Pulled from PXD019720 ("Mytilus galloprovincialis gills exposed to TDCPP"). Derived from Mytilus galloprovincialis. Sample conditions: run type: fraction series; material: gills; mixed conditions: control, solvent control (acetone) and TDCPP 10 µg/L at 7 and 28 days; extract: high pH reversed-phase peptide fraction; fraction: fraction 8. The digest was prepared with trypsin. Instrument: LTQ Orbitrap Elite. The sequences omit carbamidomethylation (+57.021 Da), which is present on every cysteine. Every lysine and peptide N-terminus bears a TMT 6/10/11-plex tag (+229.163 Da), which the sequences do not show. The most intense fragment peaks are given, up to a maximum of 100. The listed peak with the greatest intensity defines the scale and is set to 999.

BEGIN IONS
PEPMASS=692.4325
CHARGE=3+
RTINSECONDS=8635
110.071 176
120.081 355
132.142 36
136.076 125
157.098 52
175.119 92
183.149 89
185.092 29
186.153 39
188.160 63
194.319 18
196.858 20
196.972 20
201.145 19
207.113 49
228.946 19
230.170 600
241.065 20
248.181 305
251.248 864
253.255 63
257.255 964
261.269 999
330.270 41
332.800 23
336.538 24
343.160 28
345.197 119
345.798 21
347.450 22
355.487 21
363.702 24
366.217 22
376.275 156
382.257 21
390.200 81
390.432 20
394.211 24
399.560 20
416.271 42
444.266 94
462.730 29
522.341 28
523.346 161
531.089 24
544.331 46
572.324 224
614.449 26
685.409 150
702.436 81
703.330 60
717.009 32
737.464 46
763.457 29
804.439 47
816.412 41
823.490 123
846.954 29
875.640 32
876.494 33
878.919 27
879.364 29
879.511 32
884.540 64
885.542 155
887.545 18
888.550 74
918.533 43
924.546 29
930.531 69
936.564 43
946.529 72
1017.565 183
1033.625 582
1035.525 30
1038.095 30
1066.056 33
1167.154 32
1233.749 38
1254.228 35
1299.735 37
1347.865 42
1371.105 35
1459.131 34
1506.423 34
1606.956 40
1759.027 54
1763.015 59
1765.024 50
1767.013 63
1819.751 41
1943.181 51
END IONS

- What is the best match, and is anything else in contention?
  DVQLKPLSNVFK
Confidence: very strong
Alternative assignments: none close

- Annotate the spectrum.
  230.170 [tag ion] | 1033.625 [y7] | 120.081 [imm F] | 572.324 [b3] | 523.346 [y2] | 376.275 [y1] | 685.409 [b4] | 823.490 [y5] | 345.197 [b1] | 444.266 [b2] | 544.331 [a3] | 936.564 [y6] | 416.271 [a2]

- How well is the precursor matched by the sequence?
  By calculation the m/z is 692.4326, which means an error of -0.1 ppm.